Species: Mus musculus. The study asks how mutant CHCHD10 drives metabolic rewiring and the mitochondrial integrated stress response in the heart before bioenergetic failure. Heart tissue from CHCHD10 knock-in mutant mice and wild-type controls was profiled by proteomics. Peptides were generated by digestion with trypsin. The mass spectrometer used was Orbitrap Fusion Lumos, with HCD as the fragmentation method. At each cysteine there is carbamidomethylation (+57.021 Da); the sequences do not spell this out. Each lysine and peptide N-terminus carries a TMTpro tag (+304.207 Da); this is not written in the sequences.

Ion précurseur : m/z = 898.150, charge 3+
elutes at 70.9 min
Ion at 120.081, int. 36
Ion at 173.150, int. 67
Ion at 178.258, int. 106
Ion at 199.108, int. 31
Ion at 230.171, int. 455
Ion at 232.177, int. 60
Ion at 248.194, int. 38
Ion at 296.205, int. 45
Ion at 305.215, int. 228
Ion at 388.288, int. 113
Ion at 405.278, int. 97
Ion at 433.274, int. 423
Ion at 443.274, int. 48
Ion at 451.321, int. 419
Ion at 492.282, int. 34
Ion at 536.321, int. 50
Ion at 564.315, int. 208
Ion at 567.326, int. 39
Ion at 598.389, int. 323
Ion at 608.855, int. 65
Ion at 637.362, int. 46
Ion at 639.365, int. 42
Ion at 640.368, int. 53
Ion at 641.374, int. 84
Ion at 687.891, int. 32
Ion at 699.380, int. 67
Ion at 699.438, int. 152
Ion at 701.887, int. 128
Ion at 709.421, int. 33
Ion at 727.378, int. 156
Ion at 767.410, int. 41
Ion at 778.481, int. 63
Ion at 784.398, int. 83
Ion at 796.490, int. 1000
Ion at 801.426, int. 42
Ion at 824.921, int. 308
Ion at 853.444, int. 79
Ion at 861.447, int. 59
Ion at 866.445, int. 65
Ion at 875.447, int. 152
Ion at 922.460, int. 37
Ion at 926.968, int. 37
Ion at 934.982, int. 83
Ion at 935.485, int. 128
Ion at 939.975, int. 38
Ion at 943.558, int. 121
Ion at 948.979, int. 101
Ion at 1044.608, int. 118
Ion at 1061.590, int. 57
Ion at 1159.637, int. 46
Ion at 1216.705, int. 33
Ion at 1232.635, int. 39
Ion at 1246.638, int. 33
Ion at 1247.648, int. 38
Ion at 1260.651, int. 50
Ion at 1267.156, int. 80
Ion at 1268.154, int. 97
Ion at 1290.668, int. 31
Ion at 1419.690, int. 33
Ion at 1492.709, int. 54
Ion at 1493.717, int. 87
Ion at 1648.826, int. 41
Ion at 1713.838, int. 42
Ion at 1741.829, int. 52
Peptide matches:
- QMYGKGEMDTFPTFK | very high
Calculated monoisotopic mass: 2691.4222 Da
Explained intensity: 66%
Source protein: ATP synthase peripheral stalk subunit F6, mitochondrial (Atp5pf, P97450)
Residues: 80-94
Species: Mus musculus
Peak labels: y4 at 796.490 | b1 at 433.274 | y1 at 451.321 | y2 at 598.389 | b9^2 at 824.921 | cleaved tag at 305.215 | b2 at 564.315 | b3 at 727.378 | y3 at 699.438 | b10^2 at 875.447 | b7^2 at 701.887 | y5 at 943.558 | y6 at 1044.608 | b11^2 at 948.979 | a1 at 405.278 | b4 at 784.398 | a3 at 699.380 | b5^2 at 608.855 | b10-H2O^2 at 866.445 | y4-H2O at 778.481 | a2 at 536.321 | b6^2 at 637.362 | y7 at 1159.637 | b8^2 at 767.410 | b9 at 1648.826 | b11-H2O^2 at 939.975 | Imm-F at 120.081 | b5 at 1216.705 | internal PT at 199.108 | y8 at 1290.668